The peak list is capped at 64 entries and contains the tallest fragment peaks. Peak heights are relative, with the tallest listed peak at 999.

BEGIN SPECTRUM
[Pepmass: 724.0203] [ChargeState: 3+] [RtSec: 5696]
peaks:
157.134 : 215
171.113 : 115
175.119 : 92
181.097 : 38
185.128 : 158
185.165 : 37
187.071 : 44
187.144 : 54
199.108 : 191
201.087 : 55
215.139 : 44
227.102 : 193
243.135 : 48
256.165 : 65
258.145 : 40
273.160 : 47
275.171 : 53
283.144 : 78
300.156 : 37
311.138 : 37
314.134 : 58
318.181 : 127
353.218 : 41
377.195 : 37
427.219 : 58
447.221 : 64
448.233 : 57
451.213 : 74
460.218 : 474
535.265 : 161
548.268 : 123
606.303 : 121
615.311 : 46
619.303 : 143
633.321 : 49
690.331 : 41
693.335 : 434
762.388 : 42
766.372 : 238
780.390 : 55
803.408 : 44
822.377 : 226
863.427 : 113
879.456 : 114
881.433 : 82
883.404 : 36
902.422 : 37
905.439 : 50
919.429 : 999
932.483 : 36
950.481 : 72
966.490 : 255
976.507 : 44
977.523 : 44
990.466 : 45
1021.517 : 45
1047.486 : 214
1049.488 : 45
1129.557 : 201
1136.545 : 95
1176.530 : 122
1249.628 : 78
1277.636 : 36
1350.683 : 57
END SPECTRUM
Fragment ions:
175.119 y1
377.195 y3
448.233 y4
535.265 y5
606.303 y6
693.335 y7
822.377 y8
919.429 y9
460.218 y9²⁺
990.466 y10
1047.486 y11
1176.530 y12
185.128 b2
256.165 b3
633.321 b6
780.390 b7
881.433 b8
451.213 y9-H2O²⁺
615.311 b6-H2O
762.388 b7-H2O
863.427 b8-H2O
976.507 b9-H2O
157.134 a2
187.071 internal-EG
187.144 internal-TI-CO
199.108 internal-PE-CO
201.087 internal-AE
215.139 internal-TI
227.102 internal-PE
243.135 internal-IE
300.156 internal-IEG
314.134 internal-PES
Possible peptides:
1. ALAETFFTIEGAPESASAAMR - almost certain
PTMs: none
Elemental formula: C95H148N24O32S
Error: -1.0 ppm
Share of listed intensity explained: 65%
Backbone bonds with an ion: 16 of 20
From protein: ATP phosphoribosyltransferase regulatory subunit (EHO51_09625, A0A3G8M4S3)
Measured neutral mass: 2169.039 Da
Order not shown by the fragments: A1-L2, E4-F6, A19-M20
Looks chimeric with: GLFYSLFATGDQK/2 at m/z 723.86, with b2 171.113, y2 275.171, b3 318.181, y4 447.221, y5 548.268, y6 619.303, y7 766.372, y8 879.456, y9 966.490, y10 1129.557

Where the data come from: The biological source of the sample is Methylocystis hydrogenophila. The sample: strain: SC2; material: cells. Proteolysis: trypsin. Instrument for these spectra: Q Exactive.